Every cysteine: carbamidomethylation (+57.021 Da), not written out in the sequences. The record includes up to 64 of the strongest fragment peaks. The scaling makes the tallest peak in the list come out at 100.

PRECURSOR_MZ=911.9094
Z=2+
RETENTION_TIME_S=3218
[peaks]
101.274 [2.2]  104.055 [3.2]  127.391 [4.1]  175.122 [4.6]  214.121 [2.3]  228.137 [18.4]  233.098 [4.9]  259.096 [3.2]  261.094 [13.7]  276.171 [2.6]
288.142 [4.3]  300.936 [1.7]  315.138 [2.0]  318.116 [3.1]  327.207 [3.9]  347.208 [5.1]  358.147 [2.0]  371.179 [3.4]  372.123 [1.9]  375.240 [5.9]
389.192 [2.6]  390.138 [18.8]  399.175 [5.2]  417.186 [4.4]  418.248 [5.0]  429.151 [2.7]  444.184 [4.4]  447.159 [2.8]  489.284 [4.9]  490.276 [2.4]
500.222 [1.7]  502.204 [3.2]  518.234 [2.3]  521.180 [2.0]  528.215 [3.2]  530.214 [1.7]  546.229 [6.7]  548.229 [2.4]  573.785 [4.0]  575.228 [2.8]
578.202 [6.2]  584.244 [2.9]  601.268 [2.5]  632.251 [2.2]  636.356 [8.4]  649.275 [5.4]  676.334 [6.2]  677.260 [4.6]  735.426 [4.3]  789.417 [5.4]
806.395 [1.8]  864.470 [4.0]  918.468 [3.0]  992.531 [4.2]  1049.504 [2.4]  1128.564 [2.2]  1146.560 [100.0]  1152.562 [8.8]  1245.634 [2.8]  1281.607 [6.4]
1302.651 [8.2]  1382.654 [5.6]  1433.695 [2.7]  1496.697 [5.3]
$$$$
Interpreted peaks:
ion	m/z
y1 +R	175.12
y3 +SI	375.24
y6 +GED	676.33
y7 +I	789.42
y8 +E	918.47
y9 +M	1049.50
y10 +P	1146.56
y10(2+)	573.79
y11 +V	1245.63
y12 +G	1302.65
y13 +M	1433.70
b2 +ME	261.09
b3 +E	390.14
b4 +M	521.18
b5 +G	578.20
b3-H2O	372.12
a2	233.10
EE internal	259.10
MGV internal	288.14
EMG internal	318.12
PME internal	358.15
EMGV internal	417.19
EEMG internal	447.16
Imm-M	104.06
Top candidate: MEEMGVPMEIGEDSIR, 90%
Mods: none | Monoisotopic mass: 1821.7947 Da | Precursor mass error: +5.2 ppm | Matched intensity: 57% | Bond coverage: 11 of 15 | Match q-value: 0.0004 | From protein: UDP-N-acetylglucosamine 1-carboxyvinyltransferase (murA, A0AAW9K6L0) | Protein positions: 268-283 | Observed mass: 1821.804 Da | Stretches of unproven order: M1-E2, G11-D13, S14-I15
Apparently also in the isolation window: INVNTECQEVFAAATR/2 at m/z 911.95, with b2 228.14, y2 276.17, b3 327.21, y3 347.21, y4 418.25, y5 489.28, y6 636.36, y7 735.43, y8 864.47, y9 992.53, y10 1152.56, y11 1281.61, y12 1382.65, y13 1496.70

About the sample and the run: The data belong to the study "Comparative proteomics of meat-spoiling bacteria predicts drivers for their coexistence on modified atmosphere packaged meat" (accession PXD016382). Conditions of this sample: material: bacterial cells; medium: meat simulation medium; time: exponential growth phase. The sample was digested using trypsin. Instrument and fragmentation method: Q Exactive HF-X, HCD.